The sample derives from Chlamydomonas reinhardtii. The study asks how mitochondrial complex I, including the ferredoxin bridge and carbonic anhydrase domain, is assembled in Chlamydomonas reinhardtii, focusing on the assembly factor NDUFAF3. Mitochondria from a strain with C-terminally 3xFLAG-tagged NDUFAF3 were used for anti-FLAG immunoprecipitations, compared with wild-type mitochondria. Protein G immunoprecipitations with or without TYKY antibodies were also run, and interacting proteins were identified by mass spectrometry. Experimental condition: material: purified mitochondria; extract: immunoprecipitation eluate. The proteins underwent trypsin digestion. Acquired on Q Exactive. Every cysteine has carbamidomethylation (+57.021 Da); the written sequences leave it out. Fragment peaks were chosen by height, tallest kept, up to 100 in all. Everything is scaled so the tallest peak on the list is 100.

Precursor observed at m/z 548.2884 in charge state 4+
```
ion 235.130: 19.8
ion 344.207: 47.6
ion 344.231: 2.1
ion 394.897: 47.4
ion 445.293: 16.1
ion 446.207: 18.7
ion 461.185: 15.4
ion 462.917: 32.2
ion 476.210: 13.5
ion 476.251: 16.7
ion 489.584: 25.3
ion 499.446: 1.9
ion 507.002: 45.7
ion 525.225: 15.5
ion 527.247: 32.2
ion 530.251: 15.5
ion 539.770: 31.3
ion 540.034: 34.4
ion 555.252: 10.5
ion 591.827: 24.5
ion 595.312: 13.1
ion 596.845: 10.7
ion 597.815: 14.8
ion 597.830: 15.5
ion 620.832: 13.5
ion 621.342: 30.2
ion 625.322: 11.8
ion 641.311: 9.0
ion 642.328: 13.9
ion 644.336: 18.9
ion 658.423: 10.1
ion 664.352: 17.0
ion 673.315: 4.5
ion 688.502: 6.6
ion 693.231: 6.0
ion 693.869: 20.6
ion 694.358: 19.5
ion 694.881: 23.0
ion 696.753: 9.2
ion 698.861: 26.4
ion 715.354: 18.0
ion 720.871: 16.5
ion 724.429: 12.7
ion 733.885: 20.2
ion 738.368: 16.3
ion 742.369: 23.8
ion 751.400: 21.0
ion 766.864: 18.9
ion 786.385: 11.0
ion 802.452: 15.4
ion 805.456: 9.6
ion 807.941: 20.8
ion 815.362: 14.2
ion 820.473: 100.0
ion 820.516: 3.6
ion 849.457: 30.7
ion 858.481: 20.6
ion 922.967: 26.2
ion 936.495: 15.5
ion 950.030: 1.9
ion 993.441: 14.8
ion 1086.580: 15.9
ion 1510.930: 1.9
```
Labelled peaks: 820.47 y8 | 591.83 y11++ | 693.87 y13++ | 462.92 y13+++ | 751.40 y14++ | 807.94 y15++ | 849.46 y16-H2O++ | 922.97 y17-H2O++ | 786.39 b7-H2O | 476.25 int NFTL
Peptide: VNNFTLN[Deamidated]FGPQHPAAHGVLR [0.15]; else VNNFTLNFGPQ[Deamidated]HPAAHGVLR [0.15]; else VN[Deamidated]NFTLNFGPQHPAAHGVLR [0.15]; else VNN[Deamidated]FTLNFGPQHPAAHGVLR [0.05]; else something unlisted [0.50]
The fragments leave the site open.
Neutral mass: 2189.124 Da